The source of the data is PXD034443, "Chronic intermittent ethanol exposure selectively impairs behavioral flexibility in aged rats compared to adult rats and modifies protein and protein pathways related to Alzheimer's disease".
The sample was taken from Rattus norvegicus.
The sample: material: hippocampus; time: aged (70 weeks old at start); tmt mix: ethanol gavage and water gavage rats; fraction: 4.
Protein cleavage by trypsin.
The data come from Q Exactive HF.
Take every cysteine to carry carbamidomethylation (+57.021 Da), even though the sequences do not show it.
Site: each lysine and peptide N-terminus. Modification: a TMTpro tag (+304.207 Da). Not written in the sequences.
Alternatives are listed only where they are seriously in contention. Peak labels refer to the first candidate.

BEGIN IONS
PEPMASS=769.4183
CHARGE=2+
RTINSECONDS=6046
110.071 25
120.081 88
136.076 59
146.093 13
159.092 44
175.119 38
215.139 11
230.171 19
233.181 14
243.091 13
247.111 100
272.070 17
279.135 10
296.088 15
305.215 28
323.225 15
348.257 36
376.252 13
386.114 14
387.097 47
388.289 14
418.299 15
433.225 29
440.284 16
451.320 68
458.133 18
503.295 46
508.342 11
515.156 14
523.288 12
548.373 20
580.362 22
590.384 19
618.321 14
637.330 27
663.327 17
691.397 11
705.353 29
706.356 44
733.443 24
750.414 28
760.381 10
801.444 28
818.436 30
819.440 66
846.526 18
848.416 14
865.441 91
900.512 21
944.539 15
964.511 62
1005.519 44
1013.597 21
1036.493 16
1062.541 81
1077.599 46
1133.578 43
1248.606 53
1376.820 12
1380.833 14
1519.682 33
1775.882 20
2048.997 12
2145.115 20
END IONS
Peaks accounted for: 247.111 (y2 +PM); 376.252 (b1 +A); 523.288 (b2 +M[Oxidation]); 637.330 (b3 +N); 750.414 (b4 +L); 865.441 (b5 +D); 964.511 (b6 +V); 1077.599 (b7 +L); 801.444 (b5-CH4SO); 848.416 (b5-NH3); 900.512 (b6-CH4SO); 1013.597 (b7-CH4SO); 348.257 (a1); 305.215 (whole tag)
Leading candidate: AM[Oxidation]NLDVLLTPM
P(correct): 99%
Mods: oxidation on M2
Theoretical neutral mass: 1536.8216 Da
Intensity explained: 28%
Peptide ends: one end was not made by the enzyme
Order not shown by the fragments: L8-T9, P10-M11